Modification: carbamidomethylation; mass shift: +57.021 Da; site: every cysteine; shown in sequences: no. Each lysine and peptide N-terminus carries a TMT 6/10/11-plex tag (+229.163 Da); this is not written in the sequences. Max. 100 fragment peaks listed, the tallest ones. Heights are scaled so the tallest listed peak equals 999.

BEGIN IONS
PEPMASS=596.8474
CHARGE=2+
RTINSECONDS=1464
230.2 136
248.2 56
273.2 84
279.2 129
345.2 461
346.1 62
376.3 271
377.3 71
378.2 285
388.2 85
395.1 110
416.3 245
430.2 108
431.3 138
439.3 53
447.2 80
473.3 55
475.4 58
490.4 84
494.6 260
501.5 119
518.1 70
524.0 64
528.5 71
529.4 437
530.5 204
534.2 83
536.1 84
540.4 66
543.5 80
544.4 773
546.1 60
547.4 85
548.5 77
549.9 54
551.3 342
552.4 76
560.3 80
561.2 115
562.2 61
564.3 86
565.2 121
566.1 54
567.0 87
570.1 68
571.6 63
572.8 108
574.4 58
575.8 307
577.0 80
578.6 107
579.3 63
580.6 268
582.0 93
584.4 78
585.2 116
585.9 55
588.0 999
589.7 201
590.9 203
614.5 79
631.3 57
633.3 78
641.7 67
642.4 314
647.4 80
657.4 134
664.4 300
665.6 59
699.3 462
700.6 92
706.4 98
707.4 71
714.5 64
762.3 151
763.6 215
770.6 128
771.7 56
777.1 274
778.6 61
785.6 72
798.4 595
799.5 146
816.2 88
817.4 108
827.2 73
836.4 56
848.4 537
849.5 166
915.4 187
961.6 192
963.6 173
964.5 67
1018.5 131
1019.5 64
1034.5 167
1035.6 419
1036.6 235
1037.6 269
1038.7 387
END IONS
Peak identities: 345.2 b1+; 378.2 y3-NH3+; 388.2 a2+; 395.1 y3+; 416.3 b2+; 529.4 b3+; 530.5 b3+ isotope; 551.3 y5+; 552.4 y5+ isotope; 588.0 parent-H2O++; 642.4 b4+; 664.4 y6+; 665.6 y6+ isotope; 699.3 b5+; 798.4 b6+; 799.5 b6+ isotope; 848.4 y8+; 849.5 y8+ isotope; 961.6 b7+; 1018.5 b8+; 1019.5 b8+ isotope
Assignment: DALIGVYGR (near certain)
Modifications: only the fixed ones
Formula: C51[13C]4H90N13[15N]O15
Matched intensity: 39%
Backbone bonds with an ion: 8 of 8
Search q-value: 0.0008
Taxon: Homo sapiens
Observed mass: 1191.680 Da

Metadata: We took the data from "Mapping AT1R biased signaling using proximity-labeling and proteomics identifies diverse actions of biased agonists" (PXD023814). The analysed material came from Homo sapiens. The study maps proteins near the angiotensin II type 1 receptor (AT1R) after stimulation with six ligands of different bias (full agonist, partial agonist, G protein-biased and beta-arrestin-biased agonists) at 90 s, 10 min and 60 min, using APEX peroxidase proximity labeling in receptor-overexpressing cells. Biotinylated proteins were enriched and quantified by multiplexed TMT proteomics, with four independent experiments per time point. Doxycycline-induced AT1R-APEX cells, biotin-phenol/H2O2 labeling, TCA precipitation, streptavidin enrichment, LysC/trypsin on-bead digestion, SL-TMT labeling and pooling, Sep-Pak C18; Orbitrap Fusion / Fusion Lumos LC-MS/MS. The proteins were cleaved with trypsin. Fragmentation: CID. MS2 resolution: low (0.5 m/z tolerance).